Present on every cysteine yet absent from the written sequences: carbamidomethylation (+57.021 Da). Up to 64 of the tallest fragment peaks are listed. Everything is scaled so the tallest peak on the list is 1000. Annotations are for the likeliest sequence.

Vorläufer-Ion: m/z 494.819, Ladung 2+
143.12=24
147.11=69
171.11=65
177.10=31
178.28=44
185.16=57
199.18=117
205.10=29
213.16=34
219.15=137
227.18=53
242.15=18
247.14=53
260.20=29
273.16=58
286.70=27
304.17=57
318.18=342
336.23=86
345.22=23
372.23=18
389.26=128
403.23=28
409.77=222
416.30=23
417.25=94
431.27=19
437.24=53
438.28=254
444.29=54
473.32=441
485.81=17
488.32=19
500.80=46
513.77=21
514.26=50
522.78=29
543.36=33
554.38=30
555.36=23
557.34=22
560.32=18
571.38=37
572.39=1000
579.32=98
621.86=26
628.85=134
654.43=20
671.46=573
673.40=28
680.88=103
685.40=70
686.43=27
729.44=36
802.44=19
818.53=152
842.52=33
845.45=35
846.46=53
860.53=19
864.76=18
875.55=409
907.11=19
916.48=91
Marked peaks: [(147.11, "y_1"), (260.20, "y_2"), (416.30, "y_3"), (473.32, "y_4"), (572.39, "y_5"), (286.70, "y_5++"), (671.46, "y_6"), (336.23, "y_6++"), (818.53, "y_7"), (409.77, "y_7++"), (875.55, "y_8"), (438.28, "y_8++"), (171.11, "b_2"), (318.18, "b_3"), (417.25, "b_4"), (729.44, "b_7"), (842.52, "b_8"), (555.36, "y_5-NH3"), (654.43, "y_6-NH3"), (143.12, "a_2"), (389.26, "a_4"), (485.81, "prec-H2O++"), (177.10, "int(GF-CO)"), (205.10, "int(GF)"), (219.15, "int(FV-CO)"), (247.14, "int(FV)"), (304.17, "int(GFV)"), (403.23, "int(GFVV)")]
Top candidate: LGFVVGRLK - secure, 99%
Theoretical neutral mass: 987.6229 Da; Share of listed intensity explained: 73%; Bonds covered: 8 of 8; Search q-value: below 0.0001; Source protein: 5-taurinomethyluridine-[tRNA] synthase subunit MTO1, mitochondrial (MTO1, Q9Y2Z2); Position in protein: 228-236; Organism: Homo sapiens; Observed mass: 987.623 Da

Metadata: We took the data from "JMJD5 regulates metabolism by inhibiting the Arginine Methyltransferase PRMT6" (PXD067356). Organisms in this study: Homo sapiens and Mus musculus. Sample details: genotype: JMJD5 catalytically dead mutant. Digest: trypsin. Setup: Orbitrap Fusion Lumos, HCD.